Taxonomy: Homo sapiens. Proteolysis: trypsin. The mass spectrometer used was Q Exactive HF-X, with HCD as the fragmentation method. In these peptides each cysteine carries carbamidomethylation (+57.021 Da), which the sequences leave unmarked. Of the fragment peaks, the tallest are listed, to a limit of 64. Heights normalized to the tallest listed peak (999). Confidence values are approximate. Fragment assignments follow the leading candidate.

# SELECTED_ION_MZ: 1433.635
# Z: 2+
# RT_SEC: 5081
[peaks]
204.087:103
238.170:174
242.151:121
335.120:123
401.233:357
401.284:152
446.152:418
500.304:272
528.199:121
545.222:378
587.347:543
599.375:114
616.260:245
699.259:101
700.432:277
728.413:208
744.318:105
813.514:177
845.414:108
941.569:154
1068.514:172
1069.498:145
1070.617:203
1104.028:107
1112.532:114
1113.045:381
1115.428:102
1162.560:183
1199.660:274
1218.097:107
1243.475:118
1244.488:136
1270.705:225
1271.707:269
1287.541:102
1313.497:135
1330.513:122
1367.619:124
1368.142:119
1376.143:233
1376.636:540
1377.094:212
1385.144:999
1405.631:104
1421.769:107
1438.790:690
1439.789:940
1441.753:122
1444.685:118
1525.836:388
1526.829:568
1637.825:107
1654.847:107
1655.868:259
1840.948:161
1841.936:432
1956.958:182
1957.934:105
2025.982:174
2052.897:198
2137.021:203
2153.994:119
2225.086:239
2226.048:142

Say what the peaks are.
401.28 y3 +HIK(+4), 587.35 y5 +GE, 700.43 y6 +L, 813.51 y7 +L, 941.57 y8 +Q, 1070.62 y9 +E, 1199.66 y10 +E, 1270.71 y11 +A, 1438.79 y13 +PA, 1525.84 y14 +S, 1654.85 y15 +E, 1840.95 y17 +GE, 1376.14 y25++, 446.15 b4, 545.22 b5 +V, 616.26 b6 +A, 744.32 b7 +Q, 1421.77 y13-NH3, 1637.83 y15-NH3, 1112.53 y21-H3PO4++, 1367.62 y25-NH3++, 528.20 b5-NH3, 1243.48 b12-H3PO4, 1330.51 b13-H3PO4, 1244.49 b12-H3PO4 isotope, 1271.71 y11 isotope, 1376.64 y25++ isotope, 1439.79 y13 isotope, 1526.83 y14 isotope

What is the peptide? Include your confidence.
DSDQVAQS(ph)DGEESPAAEEQLLGEHIK(+4)
P(correct): 0.95

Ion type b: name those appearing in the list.
b4, b5, b6 and b7.

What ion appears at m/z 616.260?
That's b6 at m/z 616.260, in other words the first 6 residues (DSDQVA), charge 1+.

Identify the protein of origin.
Protein transport protein Sec31A (SEC31A, O94979), residues 520 to 545.

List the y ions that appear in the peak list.
y3, y5, y6, y7, y8, y9, y10, y11, y13, y14, y15, y17 and y25.